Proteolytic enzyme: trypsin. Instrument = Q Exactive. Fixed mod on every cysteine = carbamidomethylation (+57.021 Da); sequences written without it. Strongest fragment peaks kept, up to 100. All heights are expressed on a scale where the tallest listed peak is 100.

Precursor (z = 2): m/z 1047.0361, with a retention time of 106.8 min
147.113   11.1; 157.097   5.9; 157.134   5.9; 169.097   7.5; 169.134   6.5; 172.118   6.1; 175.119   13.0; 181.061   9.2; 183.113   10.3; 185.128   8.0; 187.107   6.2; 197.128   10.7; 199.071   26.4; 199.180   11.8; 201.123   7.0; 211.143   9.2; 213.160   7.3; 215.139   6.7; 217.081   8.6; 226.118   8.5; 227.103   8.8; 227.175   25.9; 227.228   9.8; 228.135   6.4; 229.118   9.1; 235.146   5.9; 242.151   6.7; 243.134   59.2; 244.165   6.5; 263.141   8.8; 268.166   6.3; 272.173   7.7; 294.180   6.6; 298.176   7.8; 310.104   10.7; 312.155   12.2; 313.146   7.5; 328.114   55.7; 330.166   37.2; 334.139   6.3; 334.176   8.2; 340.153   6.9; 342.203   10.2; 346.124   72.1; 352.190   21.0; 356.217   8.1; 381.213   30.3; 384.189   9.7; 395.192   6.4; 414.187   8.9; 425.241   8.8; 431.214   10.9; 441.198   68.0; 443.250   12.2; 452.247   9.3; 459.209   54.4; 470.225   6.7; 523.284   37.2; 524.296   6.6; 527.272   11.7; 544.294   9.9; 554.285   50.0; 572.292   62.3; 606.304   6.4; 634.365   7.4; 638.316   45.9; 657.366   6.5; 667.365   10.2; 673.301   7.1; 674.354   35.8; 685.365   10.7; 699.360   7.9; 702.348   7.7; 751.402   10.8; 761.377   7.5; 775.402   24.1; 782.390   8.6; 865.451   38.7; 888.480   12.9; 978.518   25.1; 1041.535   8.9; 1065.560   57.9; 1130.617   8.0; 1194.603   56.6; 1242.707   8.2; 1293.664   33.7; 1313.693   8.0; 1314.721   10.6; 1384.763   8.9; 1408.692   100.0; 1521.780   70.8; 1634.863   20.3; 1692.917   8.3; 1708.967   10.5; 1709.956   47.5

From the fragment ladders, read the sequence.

The precursor ion (m/z 1047.0361, charge 2+) has a neutral mass of 2092.058 Da.

Reading from the C-terminal end, the y series starts at water plus a proton (19.018):
y1 147.113: +128.095 = K
y2 294.180: +147.067 = F
y3 381.213: +87.033 = S
y4 452.247: +71.034 = A
y5 523.284: +71.037 = A
y6 638.316: +115.032 = D
y7 751.402: +113.086 = L/I
y8 865.451: +114.049 = N
y9 978.518: +113.067 = L/I
y10 1065.560: +87.042 = S
y11 1194.603: +129.043 = E
y12 1293.664: +99.061 = V
y13 1408.692: +115.028 = D
y14 1521.780: +113.088 = L/I
y15 1634.863: +113.083 = L/I
Delta (MH+ - last y): 458.20 = a stretch that the mass alone does not identify

For the b series, read from the N-terminus and start from a proton (1.007):
b2 217.081: +216.074 = perhaps D + T, or E + S (order unknown)
b3 346.124: +129.043 = E
b4 459.209: +113.085 = L/I
b5 572.292: +113.083 = L/I
b6 685.365: +113.073 = L/I

So far the sequence reads <216.074>ELLLDVESLNLDAASFK, with masses in place of the unread parts. Mass does not tell L from I, so L stands for either.

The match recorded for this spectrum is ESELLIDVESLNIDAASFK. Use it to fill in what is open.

ES weighs 216.075, for the gap of 216.074.
The peptide's calculated mass is 2092.058 Da.

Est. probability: 99%
Ions assigned: 147.11 y1; 294.18 y2; 381.21 y3; 452.25 y4; 523.28 y5; 638.32 y6; 751.40 y7; 865.45 y8; 978.52 y9; 1065.56 y10; 1194.60 y11; 1293.66 y12; 1408.69 y13; 1521.78 y14; 1634.86 y15; 217.08 b2; 346.12 b3; 459.21 b4; 572.29 b5; 685.37 b6; 199.07 b2-H2O; 328.11 b3-H2O; 441.20 b4-H2O; 554.29 b5-H2O; 667.37 b6-H2O; 782.39 b7-H2O; 431.21 a4; 544.29 a5; 183.11 int(SL-H2O); 199.18 int(LL-CO); 201.12 int(SL); 215.14 int(EL-CO); 227.18 int(LL); 228.14 int(LN); 229.12 int(ID); 243.13 int(EL); 312.16 int(SEL-H2O); 330.17 int(SEL); 342.20 int(LID); 356.22 int(ELL); 443.25 int(SELL)